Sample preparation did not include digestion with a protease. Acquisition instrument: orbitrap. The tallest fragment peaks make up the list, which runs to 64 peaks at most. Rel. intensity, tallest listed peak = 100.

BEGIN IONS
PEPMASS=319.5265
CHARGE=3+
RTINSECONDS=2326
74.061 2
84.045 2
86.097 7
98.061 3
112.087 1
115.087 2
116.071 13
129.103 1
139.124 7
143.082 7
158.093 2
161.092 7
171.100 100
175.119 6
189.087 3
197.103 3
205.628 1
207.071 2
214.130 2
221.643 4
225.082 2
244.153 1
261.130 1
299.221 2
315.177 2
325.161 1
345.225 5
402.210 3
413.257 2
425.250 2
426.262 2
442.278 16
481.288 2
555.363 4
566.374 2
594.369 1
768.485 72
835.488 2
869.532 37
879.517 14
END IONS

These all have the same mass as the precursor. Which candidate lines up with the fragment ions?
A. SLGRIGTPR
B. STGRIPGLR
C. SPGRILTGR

Best fit: B
Totals of matched b and y ions: 2 for A, 9 for B and 2 for C.

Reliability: 99%
Ion assignments: imm(T) (74.061); imm(L/I) (86.097); imm(R-17) (112.087); y1-17 (158.093); a2 (161.092); y1 (175.119); b2 (189.087); int(GR) (214.130); y4(2+) (221.643); int(TGR) (315.177); y3 (345.225); b4 (402.210); y4-17 (425.250); y8-18(2+) (426.262); y4 (442.278); y5 (555.363); y7 (768.485); y8 (869.532)